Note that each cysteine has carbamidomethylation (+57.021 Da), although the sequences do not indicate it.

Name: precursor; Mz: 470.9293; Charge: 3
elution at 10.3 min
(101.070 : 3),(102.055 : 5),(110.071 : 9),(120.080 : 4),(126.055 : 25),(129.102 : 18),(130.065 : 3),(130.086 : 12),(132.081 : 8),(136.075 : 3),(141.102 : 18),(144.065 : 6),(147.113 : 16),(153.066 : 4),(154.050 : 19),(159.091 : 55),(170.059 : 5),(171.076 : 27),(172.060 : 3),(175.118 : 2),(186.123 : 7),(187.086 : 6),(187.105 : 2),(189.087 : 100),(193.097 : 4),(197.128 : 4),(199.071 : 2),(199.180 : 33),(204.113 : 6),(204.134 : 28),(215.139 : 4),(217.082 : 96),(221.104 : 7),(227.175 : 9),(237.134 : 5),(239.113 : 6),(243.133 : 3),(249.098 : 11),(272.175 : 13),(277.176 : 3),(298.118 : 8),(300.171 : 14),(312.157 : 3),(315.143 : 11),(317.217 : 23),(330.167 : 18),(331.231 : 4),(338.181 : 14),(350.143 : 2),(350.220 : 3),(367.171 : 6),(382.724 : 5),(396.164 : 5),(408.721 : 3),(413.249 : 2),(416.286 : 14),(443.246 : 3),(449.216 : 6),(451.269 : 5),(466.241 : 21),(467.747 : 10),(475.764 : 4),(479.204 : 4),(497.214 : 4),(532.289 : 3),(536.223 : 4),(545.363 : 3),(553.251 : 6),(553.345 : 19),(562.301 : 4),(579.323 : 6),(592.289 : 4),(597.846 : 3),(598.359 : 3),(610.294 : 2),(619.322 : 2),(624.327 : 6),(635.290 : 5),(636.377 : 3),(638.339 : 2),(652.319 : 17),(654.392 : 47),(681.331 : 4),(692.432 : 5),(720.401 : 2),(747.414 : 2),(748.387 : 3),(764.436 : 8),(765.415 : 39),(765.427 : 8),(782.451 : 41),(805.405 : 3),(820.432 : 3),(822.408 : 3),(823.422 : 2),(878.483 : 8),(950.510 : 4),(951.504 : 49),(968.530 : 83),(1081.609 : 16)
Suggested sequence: SELLWQTHVLGK - high, 99%
Monoisotopic mass: 1409.7667 Da
Bond coverage: 10 of 11
Measured neutral mass: 1409.766 Da
Residues the ladder does not order: S1-E2
Marked peaks:
101.070,imm. Q
102.055,imm. E
110.071,imm. H
129.102,y1-H2O
130.086,y1-NH3
147.113,y1
159.091,imm. W
186.123,y2-H2O
187.105,y2-NH3
189.087,a2
199.071,b2-H2O
199.180,internal LL-CO
204.134,y2
215.139,internal EL-CO
217.082,b2
221.104,internal TH-H2O
227.175,internal LL
237.134,internal HV
239.113,internal TH
243.133,internal EL
272.175,internal LW-CO
277.176,y5++
300.171,internal LW
312.157,b3-H2O
315.143,internal WQ
317.217,y3
330.167,b3
338.181,internal THV
350.220,internal HVL
367.171,internal QTH
382.724,y7-H2O++
416.286,y4
443.246,b4
451.269,internal THVL
466.241,internal QTHV
475.764,y8-H2O++
553.251,internal WQTH
553.345,y5
597.846,y10++
624.327,b11-NH3++
636.377,y6-H2O
654.392,y6
764.436,y7-H2O
765.427,y7-NH3
782.451,y7
950.510,y8-H2O
951.504,y8-NH3
968.530,y8
1081.609,y9

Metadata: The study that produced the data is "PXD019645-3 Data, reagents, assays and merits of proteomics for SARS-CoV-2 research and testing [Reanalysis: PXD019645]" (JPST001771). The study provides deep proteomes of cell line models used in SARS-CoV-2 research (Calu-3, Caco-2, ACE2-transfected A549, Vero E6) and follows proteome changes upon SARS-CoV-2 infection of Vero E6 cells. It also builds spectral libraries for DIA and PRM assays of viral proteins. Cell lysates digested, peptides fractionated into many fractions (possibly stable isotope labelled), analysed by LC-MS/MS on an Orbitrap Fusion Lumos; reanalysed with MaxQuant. Conditions of this sample: material: cells. The proteins underwent trypsin digestion. Tandem mass spectra were obtained on Orbitrap Fusion Lumos.